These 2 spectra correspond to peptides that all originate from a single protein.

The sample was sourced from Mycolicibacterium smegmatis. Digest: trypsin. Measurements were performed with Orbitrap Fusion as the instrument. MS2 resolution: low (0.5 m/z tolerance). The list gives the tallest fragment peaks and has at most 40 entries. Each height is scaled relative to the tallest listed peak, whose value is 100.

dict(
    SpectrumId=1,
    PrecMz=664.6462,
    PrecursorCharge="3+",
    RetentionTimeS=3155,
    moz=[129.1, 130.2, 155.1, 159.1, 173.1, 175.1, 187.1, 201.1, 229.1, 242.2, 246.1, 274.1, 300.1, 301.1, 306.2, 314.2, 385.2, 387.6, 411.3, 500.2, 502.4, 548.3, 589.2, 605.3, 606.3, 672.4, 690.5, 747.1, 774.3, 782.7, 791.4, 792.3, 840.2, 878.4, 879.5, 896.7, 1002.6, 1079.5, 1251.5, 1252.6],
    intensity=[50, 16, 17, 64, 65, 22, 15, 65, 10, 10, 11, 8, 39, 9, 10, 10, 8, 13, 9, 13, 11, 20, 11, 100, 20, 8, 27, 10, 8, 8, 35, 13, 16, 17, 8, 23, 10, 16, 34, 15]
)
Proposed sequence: AELDALKGDGGSSWGNQMR
Certainty: confident, 99%
Runners-up: none close
Interpreted peaks: 175.1 -> y(1), 306.2 -> y(2), 548.3 -> y(4), 605.3 -> y(5), 791.4 -> y(6), 878.4 -> y(7), 1079.5 -> y(10), 1251.5 -> y(12), 690.5 -> y(13)++, 747.1 -> y(14)++, 782.7 -> y(15)++, 840.2 -> y(16)++, 896.7 -> y(17)++, 201.1 -> b(2), 314.2 -> b(3), 500.2 -> b(5), 774.3 -> y(6)-NH3, 411.3 -> b(4)-H2O, 173.1 -> a(2), 589.2 -> y(11)-NH3++ or y(11)-H2O++, 159.1 -> immonium W, 606.3 -> y(5) isotope, 792.3 -> y(6) isotope, 879.5 -> y(7) isotope, 1252.6 -> y(12) isotope

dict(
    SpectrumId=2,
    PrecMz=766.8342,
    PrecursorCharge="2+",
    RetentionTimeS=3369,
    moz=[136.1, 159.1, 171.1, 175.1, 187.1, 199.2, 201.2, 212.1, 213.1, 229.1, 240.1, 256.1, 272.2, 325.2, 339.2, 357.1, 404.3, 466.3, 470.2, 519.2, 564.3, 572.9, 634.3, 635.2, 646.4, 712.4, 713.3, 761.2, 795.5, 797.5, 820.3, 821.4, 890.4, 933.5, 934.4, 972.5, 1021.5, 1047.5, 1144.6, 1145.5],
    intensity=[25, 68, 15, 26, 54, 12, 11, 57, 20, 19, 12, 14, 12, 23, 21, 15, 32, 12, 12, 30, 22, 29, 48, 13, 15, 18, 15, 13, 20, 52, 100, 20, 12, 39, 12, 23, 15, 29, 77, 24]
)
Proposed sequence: DASDPNLWDDQTR
Certainty: confident, 99%
Runners-up: none close
Interpreted peaks: 175.1 -> y(1), 404.3 -> y(3), 519.2 -> y(4), 634.3 -> y(5), 820.3 -> y(6), 933.5 -> y(7), 1047.5 -> y(8), 1144.6 -> y(9), 572.9 -> y(9)++, 187.1 -> b(2), 256.1 -> b(3)-H2O, 635.2 -> y(5) isotope, 821.4 -> y(6) isotope, 934.4 -> y(7) isotope, 1145.5 -> y(9) isotope

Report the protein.
Peptide chain release factor 2 (prfB, A0QU58).

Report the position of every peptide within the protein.
DASDPNLWDDQTR (38-50), AELDALKGDGGSSWGNQMR (303-321).

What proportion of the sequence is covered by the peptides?
Residue count: 32 covered of 368 total (9%).